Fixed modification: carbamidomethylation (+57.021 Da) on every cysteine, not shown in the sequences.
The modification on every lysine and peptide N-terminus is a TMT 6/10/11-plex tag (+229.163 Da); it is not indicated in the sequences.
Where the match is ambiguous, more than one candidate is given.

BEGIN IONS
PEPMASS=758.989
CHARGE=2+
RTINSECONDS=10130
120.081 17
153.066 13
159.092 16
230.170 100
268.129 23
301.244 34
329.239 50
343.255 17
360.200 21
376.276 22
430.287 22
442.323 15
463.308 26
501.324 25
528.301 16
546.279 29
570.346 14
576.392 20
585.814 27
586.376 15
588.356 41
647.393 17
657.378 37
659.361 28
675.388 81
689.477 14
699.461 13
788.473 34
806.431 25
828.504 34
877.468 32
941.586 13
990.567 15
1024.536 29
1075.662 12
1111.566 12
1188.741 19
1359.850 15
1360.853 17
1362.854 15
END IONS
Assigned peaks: y1 (376.276), y2 (463.308), y3 (576.392), y4 (689.477), y8 (1075.662), y9 (1188.741), b1 (329.239), b2 (442.323), b4 (586.376), b5 (699.461), b6 (828.504), b7 (941.586), a1 (301.244), tag ion (230.170)
Candidate: VLSGLEILSK - high
Chemical formula: C64[13C]8H127N13[15N]2O19
Calculated monoisotopic mass: 1515.9642 Da
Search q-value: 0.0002
Protein: Phosphatidylinositol 3,4,5-trisphosphate 5-phosphatase 2 (INPPL1, O15357)
Species: Homo sapiens
Order not fixed by the main ion series: S3-G4

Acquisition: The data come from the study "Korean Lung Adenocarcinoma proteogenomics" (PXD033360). The sample is from Homo sapiens. Recorded for this sample: material: lung tissue; clinical group: never-smoker lung adenocarcinoma without EGFR or ALK alteration; extract: tryptic peptides, high-pH reversed-phase fraction, global proteome; fraction: 24. Proteins were proteolysed with trypsin. MS2 spectra: HCD, acquired on Q Exactive.